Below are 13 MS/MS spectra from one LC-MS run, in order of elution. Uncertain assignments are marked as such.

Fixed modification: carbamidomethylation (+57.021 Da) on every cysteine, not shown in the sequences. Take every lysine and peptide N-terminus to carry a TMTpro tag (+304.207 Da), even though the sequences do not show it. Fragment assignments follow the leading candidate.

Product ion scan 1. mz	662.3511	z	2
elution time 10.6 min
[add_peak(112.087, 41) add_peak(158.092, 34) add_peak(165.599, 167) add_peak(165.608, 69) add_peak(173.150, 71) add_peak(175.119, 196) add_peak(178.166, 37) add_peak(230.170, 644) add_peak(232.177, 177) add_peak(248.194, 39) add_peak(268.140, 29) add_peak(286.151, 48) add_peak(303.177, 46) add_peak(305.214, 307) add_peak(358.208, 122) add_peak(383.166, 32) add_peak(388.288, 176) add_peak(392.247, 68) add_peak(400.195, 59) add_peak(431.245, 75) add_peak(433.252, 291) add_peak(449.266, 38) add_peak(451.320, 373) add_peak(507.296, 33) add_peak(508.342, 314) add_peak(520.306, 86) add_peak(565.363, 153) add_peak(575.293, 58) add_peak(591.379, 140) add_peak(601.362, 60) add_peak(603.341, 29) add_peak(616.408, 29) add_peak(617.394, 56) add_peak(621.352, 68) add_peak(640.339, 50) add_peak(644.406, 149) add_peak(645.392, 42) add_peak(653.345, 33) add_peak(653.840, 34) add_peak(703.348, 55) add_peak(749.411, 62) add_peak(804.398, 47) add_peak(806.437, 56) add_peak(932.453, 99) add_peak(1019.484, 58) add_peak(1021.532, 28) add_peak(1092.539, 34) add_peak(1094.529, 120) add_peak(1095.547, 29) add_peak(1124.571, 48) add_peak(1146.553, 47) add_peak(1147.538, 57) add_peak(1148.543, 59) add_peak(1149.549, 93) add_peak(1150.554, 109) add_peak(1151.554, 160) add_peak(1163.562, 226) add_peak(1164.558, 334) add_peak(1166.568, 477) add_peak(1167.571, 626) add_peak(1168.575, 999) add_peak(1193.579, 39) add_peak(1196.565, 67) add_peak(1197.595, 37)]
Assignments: y1 +R at 175.119; y2 +Q at 303.177; y5 +GTN at 575.293; y6 +Q at 703.348; y7 +T at 804.398; y9 +GA at 932.453; b1 +S at 392.247; b2 +G at 449.266; b3 +A at 520.306; b4 +T at 621.352; b5 +Q at 749.411; b6 +G at 806.437; b8 +TN at 1021.532; y1-NH3 at 158.092; y2-NH3 at 286.151; y3-NH3 at 400.195; b4-H2O at 603.341; parent-H2O²⁺ at 653.345; parent-NH3²⁺ at 653.840; imm. R-NH3 at 112.087; tag ion at 305.214
Proposed peptide: SGATQGTNQR
Match confidence: 90%
Not ruled out: none found
Error: +1.0 ppm | Order not shown by the fragments: T7-N8

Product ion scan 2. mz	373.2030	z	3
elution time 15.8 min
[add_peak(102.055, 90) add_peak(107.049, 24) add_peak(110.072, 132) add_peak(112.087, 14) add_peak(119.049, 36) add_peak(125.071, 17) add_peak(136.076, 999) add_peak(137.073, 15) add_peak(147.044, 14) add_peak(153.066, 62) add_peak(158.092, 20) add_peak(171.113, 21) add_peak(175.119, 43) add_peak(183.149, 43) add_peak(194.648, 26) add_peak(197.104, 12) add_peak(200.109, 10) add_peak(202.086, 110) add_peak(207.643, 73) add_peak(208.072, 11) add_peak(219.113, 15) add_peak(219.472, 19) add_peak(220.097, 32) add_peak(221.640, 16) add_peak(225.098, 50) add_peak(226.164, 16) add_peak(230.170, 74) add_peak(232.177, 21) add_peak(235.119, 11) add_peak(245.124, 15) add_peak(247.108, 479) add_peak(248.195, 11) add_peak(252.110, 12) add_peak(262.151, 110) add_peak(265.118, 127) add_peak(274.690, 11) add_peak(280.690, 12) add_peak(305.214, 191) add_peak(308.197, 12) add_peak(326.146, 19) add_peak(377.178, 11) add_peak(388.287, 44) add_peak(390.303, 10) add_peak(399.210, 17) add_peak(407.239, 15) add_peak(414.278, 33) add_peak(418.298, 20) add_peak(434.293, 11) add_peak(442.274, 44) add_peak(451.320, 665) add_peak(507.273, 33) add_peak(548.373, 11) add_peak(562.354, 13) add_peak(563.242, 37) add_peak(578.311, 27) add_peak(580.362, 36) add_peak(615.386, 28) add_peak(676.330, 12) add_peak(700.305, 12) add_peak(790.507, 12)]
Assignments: y1 +R at 175.119; y2 +S at 262.151; y3 +H at 399.210; y3²⁺ at 200.109; y6 +ADD at 700.305; b1 +I at 418.298; y1-NH3 at 158.092; y2-NH3 at 245.124; a1 at 390.303; imm. H at 110.072; imm. R-NH3 at 112.087; tag ion at 305.214
Proposed peptide: IADDHSR
Match confidence: 65%
Not ruled out: HLGEDSR, probability 15%

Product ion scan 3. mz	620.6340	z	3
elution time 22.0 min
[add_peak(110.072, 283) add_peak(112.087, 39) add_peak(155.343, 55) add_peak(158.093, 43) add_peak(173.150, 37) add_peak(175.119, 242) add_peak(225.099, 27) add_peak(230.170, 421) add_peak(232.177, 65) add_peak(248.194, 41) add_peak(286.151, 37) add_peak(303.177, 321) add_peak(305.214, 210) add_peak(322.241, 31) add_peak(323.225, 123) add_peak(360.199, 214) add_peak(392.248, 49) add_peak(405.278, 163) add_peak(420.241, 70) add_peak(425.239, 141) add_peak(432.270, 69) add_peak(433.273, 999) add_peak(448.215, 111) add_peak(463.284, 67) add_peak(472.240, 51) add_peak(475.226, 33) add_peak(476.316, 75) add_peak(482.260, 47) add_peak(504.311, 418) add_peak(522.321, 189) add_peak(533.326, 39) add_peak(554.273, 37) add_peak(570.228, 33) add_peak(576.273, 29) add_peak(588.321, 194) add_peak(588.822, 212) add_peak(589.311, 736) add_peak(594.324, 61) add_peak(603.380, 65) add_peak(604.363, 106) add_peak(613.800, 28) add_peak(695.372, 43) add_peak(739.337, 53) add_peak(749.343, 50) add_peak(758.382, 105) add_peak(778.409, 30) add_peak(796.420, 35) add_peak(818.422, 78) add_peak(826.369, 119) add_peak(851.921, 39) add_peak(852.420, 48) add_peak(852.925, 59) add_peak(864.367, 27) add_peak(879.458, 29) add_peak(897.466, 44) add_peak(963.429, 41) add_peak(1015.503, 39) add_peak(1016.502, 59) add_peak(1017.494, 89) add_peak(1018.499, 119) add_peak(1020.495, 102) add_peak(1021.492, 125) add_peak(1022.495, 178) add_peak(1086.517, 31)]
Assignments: y1 +R at 175.119; y2 +Q at 303.177; y4 +GD at 475.226; y5 +T at 576.273; y6 +Y at 739.337; y7 +S at 826.369; y8 +H at 963.429; b2 +GT at 463.284; b3 +M at 594.324; b4 +T at 695.372; b5 +T at 796.420; b6 +T at 897.466; y1-NH3 at 158.093; y2-NH3 at 286.151; b5-H2O at 778.409; b6-H2O at 879.458; imm. H at 110.072; imm. R-NH3 at 112.087; tag ion at 305.214
Proposed peptide: GTMTTTHSYTGDQR
Match confidence: 99%
Not ruled out: none found
Error: -0.1 ppm | Order not shown by the fragments: G1-T2, G11-D12

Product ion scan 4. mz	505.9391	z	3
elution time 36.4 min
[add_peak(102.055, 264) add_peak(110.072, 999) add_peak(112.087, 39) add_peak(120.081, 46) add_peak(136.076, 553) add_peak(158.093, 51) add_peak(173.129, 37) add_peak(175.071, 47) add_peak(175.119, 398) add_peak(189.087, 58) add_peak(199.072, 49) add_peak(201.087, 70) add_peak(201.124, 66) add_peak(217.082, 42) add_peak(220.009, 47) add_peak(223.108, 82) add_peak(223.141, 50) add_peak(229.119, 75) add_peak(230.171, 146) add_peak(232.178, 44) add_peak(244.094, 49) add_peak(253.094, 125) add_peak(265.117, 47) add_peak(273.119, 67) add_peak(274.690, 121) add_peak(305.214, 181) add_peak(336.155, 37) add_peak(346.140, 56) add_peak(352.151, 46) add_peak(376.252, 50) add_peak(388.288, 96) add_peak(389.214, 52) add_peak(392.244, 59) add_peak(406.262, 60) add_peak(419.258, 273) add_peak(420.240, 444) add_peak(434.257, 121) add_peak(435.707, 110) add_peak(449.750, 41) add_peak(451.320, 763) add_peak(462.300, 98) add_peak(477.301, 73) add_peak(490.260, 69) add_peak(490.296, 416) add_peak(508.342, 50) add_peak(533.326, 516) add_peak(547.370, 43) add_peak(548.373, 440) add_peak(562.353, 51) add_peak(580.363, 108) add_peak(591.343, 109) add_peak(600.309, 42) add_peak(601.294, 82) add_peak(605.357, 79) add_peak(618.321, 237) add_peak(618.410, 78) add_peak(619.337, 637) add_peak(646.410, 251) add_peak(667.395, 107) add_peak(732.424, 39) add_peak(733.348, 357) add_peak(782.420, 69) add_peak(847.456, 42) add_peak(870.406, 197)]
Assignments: y1 +R at 175.119; y3 +VD at 389.214; y4 +T at 490.260; y5 +Q at 618.321; y6 +D at 733.348; y7 +H at 870.406; y7²⁺ at 435.707; b1 +D at 420.240; b2 +L at 533.326; b3 +I at 646.410; b5²⁺ +HD at 449.750; y1-NH3 at 158.093; y2-NH3 at 273.119; y5-H2O at 600.309; y5-NH3 at 601.294; a3 at 618.410; imm. H at 110.072; imm. R-NH3 at 112.087; tag ion at 305.214
Proposed peptide: DLIHDQTVDR
Match confidence: 99%
Not ruled out: none found
Error: -3.9 ppm | Order not shown by the fragments: V8-D9

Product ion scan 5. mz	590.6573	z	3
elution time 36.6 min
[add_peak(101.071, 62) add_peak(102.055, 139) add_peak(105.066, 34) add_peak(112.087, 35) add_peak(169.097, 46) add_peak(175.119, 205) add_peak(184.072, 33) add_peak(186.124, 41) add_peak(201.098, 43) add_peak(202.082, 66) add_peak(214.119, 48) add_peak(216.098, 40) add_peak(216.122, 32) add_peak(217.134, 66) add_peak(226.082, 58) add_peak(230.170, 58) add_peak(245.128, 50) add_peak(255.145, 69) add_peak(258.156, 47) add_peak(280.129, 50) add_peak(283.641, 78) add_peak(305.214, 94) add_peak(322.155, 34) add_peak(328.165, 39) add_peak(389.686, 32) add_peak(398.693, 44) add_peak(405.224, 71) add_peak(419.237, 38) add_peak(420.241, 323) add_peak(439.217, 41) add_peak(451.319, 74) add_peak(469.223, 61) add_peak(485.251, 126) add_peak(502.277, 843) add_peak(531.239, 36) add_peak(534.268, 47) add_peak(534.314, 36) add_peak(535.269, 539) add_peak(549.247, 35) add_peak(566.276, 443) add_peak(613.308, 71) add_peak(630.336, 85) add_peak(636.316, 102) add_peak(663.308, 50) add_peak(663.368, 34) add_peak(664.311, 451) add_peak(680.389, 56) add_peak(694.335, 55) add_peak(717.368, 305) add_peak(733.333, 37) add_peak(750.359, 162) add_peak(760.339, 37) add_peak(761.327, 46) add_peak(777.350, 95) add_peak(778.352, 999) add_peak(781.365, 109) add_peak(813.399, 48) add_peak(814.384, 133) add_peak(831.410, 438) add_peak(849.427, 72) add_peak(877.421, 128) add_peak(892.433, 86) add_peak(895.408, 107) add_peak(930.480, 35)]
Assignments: y1 +K at 451.319; y3 +ND at 680.389; b3 +TQE at 663.368; b5 +DN at 892.433; imm. Q at 101.071; imm. E at 102.055; tag ion at 305.214
Proposed peptide: TQEDNVVNDK
Match confidence: 90%
Not ruled out: none found
Error: +2.7 ppm | Order not shown by the fragments: T1-E3, D4-N5, N8-D9
Looks chimeric with: DDENVNSQPFM[Oxidation]R, 3+, precursor 591.28. Ions: y1 at 175.119; y2 at 322.155; y3 at 469.223; b2 at 535.269; y4 at 566.276; b3 at 664.311; y5 at 694.335; b4 at 778.352; y6 at 781.365; b5 at 877.421; y7 at 895.408

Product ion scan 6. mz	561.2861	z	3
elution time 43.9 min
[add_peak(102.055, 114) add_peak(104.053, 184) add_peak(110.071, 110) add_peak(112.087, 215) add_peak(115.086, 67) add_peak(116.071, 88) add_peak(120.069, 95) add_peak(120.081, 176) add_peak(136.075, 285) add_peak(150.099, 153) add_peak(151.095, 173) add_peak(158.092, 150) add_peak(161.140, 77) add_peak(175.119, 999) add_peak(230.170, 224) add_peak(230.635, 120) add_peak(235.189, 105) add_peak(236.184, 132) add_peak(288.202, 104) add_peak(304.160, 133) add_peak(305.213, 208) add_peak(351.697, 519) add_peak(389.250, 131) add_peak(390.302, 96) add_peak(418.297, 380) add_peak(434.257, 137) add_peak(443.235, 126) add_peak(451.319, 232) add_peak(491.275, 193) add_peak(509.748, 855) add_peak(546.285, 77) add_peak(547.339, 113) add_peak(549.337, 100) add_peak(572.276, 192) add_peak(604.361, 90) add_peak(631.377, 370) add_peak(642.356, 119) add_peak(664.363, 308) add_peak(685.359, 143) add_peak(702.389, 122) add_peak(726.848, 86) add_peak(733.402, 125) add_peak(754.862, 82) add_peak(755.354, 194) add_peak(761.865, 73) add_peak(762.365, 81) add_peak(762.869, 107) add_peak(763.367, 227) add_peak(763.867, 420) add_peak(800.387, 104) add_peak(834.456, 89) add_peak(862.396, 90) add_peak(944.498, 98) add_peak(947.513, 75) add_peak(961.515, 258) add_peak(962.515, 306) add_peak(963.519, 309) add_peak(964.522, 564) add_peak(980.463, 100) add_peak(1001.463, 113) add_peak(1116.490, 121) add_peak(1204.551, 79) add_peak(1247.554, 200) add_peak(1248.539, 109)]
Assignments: y1 +R at 175.119; y2 +E at 304.160; y3²⁺ +R at 230.635; y5 +LE at 702.389; y5²⁺ at 351.697; y8²⁺ +SND at 509.748; b1 +I at 418.297; b2 +M at 549.337; b3 +D at 664.363; b6 +SND at 980.463; y1-NH3 at 158.092; y3-NH3 at 443.235; y4-NH3 at 572.276; y5-NH3 at 685.359; y6-NH3 at 800.387; y8-NH3 at 1001.463; y9-NH3 at 1116.490; a1 at 390.302; imm. E at 102.055; imm. M at 104.053; imm. R-NH3 at 112.087; tag ion at 305.213
Proposed peptide: IMDSNDLERER
Match confidence: 99%
Not ruled out: none found
Error: -3.6 ppm | Order not shown by the fragments: S4-D6, L7-E8

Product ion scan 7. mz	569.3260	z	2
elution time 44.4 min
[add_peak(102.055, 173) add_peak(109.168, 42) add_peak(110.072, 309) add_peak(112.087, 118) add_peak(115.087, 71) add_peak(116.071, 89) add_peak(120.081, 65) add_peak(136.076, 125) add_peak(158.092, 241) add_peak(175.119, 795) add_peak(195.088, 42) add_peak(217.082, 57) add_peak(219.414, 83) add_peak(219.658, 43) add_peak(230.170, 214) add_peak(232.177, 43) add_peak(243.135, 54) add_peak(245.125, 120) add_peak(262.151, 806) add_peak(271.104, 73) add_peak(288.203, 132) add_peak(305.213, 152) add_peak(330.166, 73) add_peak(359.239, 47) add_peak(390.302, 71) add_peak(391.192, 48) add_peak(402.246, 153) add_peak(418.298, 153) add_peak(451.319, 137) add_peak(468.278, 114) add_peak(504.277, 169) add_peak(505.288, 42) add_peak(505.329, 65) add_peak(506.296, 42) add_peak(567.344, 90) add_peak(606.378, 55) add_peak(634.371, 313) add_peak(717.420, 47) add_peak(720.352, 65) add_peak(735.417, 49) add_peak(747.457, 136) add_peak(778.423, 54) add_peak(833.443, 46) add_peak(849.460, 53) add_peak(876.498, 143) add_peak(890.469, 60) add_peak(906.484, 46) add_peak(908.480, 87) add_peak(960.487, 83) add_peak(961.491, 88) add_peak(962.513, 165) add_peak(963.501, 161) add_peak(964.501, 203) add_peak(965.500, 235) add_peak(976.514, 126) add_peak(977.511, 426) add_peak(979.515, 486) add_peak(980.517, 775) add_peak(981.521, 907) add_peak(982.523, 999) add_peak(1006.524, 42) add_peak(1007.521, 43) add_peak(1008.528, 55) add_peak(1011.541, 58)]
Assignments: y1 +R at 175.119; y2 +S at 262.151; y3 +E at 391.192; y4 +L at 504.277; y6 +SE at 720.352; b1 +L at 418.298; b2 +S at 505.329; b3 +E at 634.371; b4 +L at 747.457; b5 +E at 876.498; y1-NH3 at 158.092; y2-NH3 at 245.125; a1 at 390.302; a3 at 606.378; int. SEL at 330.166; imm. E at 102.055; imm. R-NH3 at 112.087; tag ion at 305.213
Proposed peptide: LSELESR
Match confidence: 85%
Not ruled out: LSEIESR, probability 10%
Error: +1.1 ppm | Order not shown by the fragments: none

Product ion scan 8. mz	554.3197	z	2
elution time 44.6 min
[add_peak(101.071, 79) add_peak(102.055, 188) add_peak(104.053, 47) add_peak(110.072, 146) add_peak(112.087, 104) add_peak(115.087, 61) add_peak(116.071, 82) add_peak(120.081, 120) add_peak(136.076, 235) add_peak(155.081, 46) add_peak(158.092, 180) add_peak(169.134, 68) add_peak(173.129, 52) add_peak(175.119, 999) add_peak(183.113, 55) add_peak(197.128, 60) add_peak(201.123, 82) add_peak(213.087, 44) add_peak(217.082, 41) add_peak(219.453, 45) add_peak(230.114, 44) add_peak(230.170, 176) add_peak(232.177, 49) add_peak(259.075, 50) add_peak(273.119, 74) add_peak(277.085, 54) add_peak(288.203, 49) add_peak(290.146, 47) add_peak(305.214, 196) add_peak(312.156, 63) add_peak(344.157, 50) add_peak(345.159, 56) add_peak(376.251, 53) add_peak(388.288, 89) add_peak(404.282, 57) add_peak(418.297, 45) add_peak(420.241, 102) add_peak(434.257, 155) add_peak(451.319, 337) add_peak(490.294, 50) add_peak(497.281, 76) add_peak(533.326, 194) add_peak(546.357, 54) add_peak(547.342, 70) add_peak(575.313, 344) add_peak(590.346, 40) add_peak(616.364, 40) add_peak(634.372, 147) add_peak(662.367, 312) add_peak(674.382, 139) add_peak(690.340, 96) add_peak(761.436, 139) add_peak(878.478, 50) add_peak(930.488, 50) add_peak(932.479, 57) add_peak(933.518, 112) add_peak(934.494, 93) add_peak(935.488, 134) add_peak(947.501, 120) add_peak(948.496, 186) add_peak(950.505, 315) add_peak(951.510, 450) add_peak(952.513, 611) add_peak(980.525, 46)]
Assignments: y1 +R at 175.119; y2 +D at 290.146; y6 at 674.382; b1 +E at 434.257; b2 +L at 547.342; b3 +S at 634.372; b6 +LAD at 933.518; y1-NH3 at 158.092; y2-NH3 at 273.119; y3-NH3 at 344.157; b3-H2O at 616.364; imm. E at 102.055; imm. R-NH3 at 112.087; tag ion at 305.214
Proposed peptide: ELSLADR
Match confidence: 95%
Not ruled out: none found
Error: -0.7 ppm | Order not shown by the fragments: L4-A5

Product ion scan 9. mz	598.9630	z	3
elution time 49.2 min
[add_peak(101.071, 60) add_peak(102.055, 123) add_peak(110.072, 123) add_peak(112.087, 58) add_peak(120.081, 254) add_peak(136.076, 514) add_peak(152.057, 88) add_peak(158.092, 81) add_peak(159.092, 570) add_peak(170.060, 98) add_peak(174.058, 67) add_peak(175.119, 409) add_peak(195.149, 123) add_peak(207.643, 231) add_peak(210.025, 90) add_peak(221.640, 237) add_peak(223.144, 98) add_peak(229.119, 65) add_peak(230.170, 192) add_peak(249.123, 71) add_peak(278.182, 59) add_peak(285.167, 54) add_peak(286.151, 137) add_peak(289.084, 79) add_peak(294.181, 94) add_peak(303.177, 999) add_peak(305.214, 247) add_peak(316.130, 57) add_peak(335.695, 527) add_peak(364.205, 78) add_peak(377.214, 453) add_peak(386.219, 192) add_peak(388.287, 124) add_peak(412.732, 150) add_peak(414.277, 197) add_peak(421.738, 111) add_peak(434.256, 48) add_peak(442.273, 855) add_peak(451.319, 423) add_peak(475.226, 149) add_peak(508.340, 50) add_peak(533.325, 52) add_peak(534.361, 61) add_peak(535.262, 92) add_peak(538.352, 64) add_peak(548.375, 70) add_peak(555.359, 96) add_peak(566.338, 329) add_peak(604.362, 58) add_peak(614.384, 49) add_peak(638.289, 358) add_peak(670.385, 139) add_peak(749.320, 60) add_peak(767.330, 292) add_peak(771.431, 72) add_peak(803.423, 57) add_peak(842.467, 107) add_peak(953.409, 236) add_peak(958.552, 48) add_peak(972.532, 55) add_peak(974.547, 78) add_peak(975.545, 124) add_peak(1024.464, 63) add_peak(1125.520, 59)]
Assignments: y1 +R at 175.119; y2 +Q at 303.177; y4 +GD at 475.226; y5 +Y at 638.289; y6 +E at 767.330; y7 +W at 953.409; b1 +H at 442.273; b1²⁺ at 221.640; b2 +I at 555.359; b2²⁺ at 278.182; b3 +D at 670.385; b3²⁺ at 335.695; b4 +T at 771.431; b4²⁺ at 386.219; b5 +A at 842.467; b5²⁺ at 421.738; y1-NH3 at 158.092; y2-H2O at 285.167; y2-NH3 at 286.151; y6-H2O at 749.320; b4-H2O²⁺ at 377.214; b5-H2O²⁺ at 412.732; a1 at 414.277; int. ID at 229.119; int. WE at 316.130; imm. Q at 101.071; imm. E at 102.055; imm. H at 110.072; imm. R-NH3 at 112.087; imm. Y at 136.076; imm. W at 159.092; tag ion at 305.214
Proposed peptide: HIDTAWEYGDQR
Match confidence: 99%
Not ruled out: none found
Error: +0.8 ppm | Order not shown by the fragments: G9-D10

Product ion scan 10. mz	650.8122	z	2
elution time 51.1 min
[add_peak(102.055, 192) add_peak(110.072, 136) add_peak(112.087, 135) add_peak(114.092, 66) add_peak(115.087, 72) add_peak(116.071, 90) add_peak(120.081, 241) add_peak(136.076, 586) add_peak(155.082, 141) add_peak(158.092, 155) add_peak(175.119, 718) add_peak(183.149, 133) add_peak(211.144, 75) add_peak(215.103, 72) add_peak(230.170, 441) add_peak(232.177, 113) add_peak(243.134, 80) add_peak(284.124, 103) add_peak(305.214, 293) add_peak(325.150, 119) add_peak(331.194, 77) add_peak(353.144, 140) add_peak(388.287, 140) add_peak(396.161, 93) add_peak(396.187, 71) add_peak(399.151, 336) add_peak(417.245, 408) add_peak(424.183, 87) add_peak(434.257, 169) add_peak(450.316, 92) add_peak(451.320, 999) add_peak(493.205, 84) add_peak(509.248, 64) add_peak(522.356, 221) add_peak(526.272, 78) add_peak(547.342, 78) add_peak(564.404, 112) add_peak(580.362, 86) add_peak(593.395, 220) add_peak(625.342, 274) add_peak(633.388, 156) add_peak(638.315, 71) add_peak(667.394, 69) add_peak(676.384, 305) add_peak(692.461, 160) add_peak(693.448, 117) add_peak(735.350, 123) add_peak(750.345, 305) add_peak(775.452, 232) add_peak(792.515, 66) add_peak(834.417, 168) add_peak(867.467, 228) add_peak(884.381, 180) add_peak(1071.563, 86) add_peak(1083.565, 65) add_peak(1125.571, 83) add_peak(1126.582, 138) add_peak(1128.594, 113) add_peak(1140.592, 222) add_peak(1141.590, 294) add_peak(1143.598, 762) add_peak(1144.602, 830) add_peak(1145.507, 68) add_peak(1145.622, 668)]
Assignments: y1 +R at 175.119; y3 +LE at 417.245; y6 +SMD at 750.345; b3 +MDS at 638.315; b5 +MD at 884.381; y1-NH3 at 158.092; y7-H2O²⁺ at 424.183; imm. E at 102.055; imm. R-NH3 at 112.087; tag ion at 305.214
Proposed peptide: MDSMDLER
Match confidence: 90%
Not ruled out: none found
Error: -1.9 ppm | Order not shown by the fragments: M1-D2, M4-D5, L6-E7

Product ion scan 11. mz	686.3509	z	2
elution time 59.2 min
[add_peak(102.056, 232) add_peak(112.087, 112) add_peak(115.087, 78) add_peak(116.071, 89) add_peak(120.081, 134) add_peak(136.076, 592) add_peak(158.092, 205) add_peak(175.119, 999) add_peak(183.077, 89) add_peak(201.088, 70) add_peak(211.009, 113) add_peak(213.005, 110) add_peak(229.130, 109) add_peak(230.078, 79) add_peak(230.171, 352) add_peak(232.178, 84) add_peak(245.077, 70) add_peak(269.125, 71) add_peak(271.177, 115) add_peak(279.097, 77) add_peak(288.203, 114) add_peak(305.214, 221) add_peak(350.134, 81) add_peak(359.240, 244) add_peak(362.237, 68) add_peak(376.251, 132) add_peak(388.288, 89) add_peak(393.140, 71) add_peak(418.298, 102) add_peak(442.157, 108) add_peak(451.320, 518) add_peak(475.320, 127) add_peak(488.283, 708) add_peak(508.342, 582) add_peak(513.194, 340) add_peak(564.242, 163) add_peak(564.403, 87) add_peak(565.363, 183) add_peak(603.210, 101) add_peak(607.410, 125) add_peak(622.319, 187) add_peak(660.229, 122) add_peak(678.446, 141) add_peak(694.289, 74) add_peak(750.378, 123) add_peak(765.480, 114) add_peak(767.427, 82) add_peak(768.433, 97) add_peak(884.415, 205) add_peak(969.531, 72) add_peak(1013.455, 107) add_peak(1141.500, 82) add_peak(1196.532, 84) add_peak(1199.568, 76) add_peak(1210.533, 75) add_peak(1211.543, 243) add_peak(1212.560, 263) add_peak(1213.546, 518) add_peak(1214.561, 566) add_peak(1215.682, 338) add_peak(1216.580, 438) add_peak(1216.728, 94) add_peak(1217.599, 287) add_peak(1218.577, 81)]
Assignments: y1 +R at 175.119; y2 +I at 288.203; y3 +A at 359.240; y4 +E at 488.283; y6 +FD at 750.378; b1 +G at 362.237; b3 +ME at 622.319; b5 +FD at 884.415; b6 +E at 1013.455; y1-NH3 at 158.092; y2-NH3 at 271.177; imm. E at 102.056; imm. R-NH3 at 112.087; imm. F at 120.081; tag ion at 305.214
Proposed peptide: GMEFDEAIR
Match confidence: 99%
Not ruled out: none found
Error: +3.5 ppm | Order not shown by the fragments: M2-E3, F4-D5

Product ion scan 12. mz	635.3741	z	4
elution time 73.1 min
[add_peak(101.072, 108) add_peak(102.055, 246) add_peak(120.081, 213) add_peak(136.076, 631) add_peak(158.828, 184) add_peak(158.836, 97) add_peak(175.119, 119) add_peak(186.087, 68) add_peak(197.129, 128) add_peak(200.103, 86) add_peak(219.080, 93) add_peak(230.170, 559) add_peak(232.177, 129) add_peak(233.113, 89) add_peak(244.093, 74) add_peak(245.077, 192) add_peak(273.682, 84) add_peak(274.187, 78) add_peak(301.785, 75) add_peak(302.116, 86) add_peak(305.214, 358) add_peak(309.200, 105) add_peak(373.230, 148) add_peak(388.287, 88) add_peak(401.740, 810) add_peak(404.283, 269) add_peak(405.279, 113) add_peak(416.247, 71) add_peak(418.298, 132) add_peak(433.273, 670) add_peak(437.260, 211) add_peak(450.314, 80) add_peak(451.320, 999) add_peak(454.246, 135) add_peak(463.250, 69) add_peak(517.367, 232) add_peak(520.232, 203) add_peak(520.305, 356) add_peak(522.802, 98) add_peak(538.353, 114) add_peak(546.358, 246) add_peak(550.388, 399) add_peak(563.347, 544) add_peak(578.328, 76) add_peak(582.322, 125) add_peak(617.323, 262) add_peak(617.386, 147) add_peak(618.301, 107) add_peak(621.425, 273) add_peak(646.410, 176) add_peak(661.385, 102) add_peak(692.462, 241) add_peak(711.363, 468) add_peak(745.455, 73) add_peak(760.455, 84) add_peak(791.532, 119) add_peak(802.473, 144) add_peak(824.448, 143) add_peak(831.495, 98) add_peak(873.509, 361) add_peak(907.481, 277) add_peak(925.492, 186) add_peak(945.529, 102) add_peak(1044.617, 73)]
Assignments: y1 +K at 451.320; y2 +V at 550.388; y3 +A at 621.425; y4 +A at 692.462; y5 +V at 791.532; b1 +L at 418.298; b2 +Q at 546.358; b4 +AQ at 745.455; b5 +G at 802.473; b6 +A at 873.509; int. AGA at 200.103; imm. Q at 101.072; tag ion at 305.214
Proposed peptide: LQAQGALAGASTTSSVVAAVK
Match confidence: 99%
Not ruled out: none found
Error: -0.0 ppm | Order not shown by the fragments: A3-Q4, L7-V16

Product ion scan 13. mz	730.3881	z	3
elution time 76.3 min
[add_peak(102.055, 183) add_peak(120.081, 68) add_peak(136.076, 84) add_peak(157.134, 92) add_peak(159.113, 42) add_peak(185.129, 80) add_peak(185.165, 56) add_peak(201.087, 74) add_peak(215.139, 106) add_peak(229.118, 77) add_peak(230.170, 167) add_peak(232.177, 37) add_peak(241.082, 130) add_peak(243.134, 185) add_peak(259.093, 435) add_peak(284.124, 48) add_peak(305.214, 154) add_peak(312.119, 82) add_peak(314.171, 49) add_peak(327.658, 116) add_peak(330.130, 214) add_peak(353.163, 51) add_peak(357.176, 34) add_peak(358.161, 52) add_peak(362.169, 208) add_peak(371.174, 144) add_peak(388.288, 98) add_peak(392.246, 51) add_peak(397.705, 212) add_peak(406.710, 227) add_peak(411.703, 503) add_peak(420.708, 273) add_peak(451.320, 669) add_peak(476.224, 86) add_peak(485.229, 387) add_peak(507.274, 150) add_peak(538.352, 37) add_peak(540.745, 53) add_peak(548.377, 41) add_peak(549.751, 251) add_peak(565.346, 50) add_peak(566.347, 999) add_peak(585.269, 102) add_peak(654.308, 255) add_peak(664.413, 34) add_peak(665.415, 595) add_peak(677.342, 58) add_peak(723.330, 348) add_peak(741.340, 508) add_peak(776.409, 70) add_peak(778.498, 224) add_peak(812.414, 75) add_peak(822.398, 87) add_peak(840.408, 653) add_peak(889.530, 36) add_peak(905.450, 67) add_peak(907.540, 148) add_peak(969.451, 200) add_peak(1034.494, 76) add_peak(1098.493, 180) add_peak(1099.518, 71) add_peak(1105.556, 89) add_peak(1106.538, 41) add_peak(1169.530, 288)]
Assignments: y1 +K at 451.320; y2 +D at 566.347; y3 +V at 665.415; y4 +L at 778.498; y5 +E at 907.540; b1 +S at 392.246; b2 +D at 507.274; b3 +M[Oxidation] at 654.308; b4 +S at 741.340; b5 +V at 840.408; b6 +E at 969.451; b7 +E at 1098.493; b8 +A at 1169.530; y5-H2O at 889.530; b4-CH4SO at 677.342; b4-H2O at 723.330; b5-CH4SO at 776.409; b5-H2O at 822.398; b6-CH4SO at 905.450; b7-CH4SO at 1034.494; a5 at 812.414; int. AI-CO at 157.134; int. AI at 185.129; int. EA at 201.087; int. IE-CO at 215.139; int. VE at 229.118; int. EE-H2O at 241.082; int. IE at 243.134; int. EE at 259.093; int. EEA-H2O at 312.119; int. EAI at 314.171; int. EEA at 330.130; int. VEE at 358.161; imm. E at 102.055; tag ion at 305.214
Proposed peptide: SDM[Oxidation]SVEEAIELVDK
Match confidence: 99%
Not ruled out: none found
Error: -0.2 ppm | Order not shown by the fragments: none

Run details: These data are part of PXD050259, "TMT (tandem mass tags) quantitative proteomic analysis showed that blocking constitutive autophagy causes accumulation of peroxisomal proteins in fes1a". The sample is from Arabidopsis thaliana. The study asks how autophagy contributes to acquired thermotolerance in Arabidopsis lacking the HSP70 co-chaperone FES1a. atg7 and atg7 fes1a seedlings were heat-acclimated, exposed to lethal heat stress and allowed to recover for 24 h, with unstressed seedlings as controls, in three biological replicates. Proteomes were compared by TMT quantitative proteomics. Proteins were digested with trypsin. Acquisition details: instrument Q Exactive HF, fragmentation HCD.